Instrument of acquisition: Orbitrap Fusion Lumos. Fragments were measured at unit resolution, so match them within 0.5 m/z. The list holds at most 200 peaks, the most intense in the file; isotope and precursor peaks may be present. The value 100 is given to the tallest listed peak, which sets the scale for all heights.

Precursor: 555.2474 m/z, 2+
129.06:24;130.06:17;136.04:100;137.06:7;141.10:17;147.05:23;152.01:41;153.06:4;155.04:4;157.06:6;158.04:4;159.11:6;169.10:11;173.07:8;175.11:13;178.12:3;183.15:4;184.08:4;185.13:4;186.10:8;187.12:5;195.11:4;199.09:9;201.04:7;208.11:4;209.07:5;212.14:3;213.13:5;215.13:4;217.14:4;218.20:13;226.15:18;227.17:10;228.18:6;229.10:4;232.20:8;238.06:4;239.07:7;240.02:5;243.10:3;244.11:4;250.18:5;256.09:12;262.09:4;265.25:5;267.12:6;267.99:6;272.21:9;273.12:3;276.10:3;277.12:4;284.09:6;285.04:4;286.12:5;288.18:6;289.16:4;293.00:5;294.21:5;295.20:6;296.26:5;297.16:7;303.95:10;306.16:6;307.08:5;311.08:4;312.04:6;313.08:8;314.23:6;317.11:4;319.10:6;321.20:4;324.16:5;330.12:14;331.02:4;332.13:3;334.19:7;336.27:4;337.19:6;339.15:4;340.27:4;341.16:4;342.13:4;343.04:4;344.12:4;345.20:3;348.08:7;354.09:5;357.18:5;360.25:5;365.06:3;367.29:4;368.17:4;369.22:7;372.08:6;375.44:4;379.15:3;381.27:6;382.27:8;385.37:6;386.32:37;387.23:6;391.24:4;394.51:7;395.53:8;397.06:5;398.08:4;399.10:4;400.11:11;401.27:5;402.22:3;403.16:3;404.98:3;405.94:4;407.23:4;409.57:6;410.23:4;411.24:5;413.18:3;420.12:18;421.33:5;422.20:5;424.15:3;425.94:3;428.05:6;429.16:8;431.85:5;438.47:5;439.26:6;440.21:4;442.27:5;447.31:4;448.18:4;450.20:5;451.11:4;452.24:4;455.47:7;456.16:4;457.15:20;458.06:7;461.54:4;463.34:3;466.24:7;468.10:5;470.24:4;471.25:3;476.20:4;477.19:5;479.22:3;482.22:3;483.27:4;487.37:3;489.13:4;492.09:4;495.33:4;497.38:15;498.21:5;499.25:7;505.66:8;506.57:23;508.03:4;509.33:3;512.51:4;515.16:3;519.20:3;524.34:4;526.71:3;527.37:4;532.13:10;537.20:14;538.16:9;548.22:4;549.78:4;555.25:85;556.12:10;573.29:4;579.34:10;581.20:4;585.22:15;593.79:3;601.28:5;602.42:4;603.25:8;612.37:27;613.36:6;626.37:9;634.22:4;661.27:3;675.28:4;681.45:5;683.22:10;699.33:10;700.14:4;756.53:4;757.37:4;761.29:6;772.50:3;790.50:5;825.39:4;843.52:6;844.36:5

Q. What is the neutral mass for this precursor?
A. It is 1108.480 Da, since (m/z − 1.00728) × 2 gives that value.

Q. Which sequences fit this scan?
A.
1) S(+79.97)VSGSPEPAAK, probable
2) SVSGS(+79.97)PEPAAK, outside chance
Same sequence; the site is what is uncertain.

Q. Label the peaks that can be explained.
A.
- 129.06: y1-H2O+
- 147.05: y1+
- 169.10: b2-H3PO4+
- 218.20: y2+
- 256.09: b3-H3PO4+
- 267.12: b2+
- 272.21: y3-NH3+
- 313.08: b4-H3PO4+
- 354.09: b3+
- 386.32: y4+
- 387.23: y4+ isotope
- 400.11: b5-H3PO4+
- 497.38: b6-H3PO4+ or y5-H2O+
- 506.57: p-H3PO4++
- 612.37: y6+
- 613.36: y6+ isotope
- 626.37: b7-H3PO4+
- 699.33: y7+
- 700.14: y7+ isotope